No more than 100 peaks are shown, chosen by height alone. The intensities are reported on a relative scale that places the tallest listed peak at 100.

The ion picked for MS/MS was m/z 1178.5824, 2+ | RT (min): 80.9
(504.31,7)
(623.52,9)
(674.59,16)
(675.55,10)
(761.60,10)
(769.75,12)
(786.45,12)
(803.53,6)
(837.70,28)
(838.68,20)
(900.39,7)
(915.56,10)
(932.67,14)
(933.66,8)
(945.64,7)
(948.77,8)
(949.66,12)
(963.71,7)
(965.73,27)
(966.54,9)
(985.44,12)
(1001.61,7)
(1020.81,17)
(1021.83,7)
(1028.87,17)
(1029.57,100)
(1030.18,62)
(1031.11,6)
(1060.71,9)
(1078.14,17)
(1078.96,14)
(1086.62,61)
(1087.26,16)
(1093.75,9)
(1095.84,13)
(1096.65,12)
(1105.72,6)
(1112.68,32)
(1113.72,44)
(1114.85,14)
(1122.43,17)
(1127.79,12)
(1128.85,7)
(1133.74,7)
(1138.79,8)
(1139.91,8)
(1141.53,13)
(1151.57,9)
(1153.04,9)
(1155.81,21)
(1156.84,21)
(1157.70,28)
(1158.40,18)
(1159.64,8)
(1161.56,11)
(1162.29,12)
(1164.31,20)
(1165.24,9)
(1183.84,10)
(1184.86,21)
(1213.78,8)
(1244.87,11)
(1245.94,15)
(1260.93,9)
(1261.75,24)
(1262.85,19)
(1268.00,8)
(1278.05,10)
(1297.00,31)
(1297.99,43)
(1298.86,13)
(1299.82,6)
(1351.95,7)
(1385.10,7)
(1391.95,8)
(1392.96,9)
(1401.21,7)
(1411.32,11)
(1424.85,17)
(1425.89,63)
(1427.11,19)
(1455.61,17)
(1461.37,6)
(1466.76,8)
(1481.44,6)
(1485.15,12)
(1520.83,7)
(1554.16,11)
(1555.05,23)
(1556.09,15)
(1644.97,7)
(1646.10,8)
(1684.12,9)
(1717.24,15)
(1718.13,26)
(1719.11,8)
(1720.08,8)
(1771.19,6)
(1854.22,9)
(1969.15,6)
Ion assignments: y4+ = 504.31, y6+ +GI = 674.59, y7+ +Y = 837.70, y8+ +Q = 965.73, y9+ +F = 1112.68, y10+ +A = 1183.84, y11+ +I = 1297.00, y12+ +K = 1424.85, y13+ +E = 1554.16, y14+ +Y = 1717.24, b7+ = 803.53, b8+ +E = 932.67, b9+ +K = 1060.71, b11+ +IA = 1244.87, b12+ +F = 1391.95, y8-NH3+ = 948.77, y9-NH3+ = 1095.84, b6-NH3+ = 623.52, b7-NH3+ = 786.45, b8-NH3+ = 915.56, b10-H2O+ = 1155.81, b10-NH3+ = 1156.84, b8+ isotope = 933.66, y8+ isotope = 966.54, b12+ isotope = 1392.96
Peptide call: NANPNEYEKIAFQYGITDLR (0.99)
Modified residues: none | Precursor mass error: +0.3 ppm | Share of listed intensity explained: 24% | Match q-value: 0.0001 | Species: Mus musculus | Residues whose order the peaks leave open: N1-E6, G15-I16, T17-R20

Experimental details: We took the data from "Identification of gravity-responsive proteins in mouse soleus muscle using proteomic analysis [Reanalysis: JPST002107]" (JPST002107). Taxon: Mus musculus. Experimental condition: strain: C57BL/6J; material: soleus muscle; treatment: hindlimb unloading. Proteolysis was carried out with trypsin. Instrument used: LTQ Orbitrap Elite. Expect fragment mass errors of up to 0.5 m/z.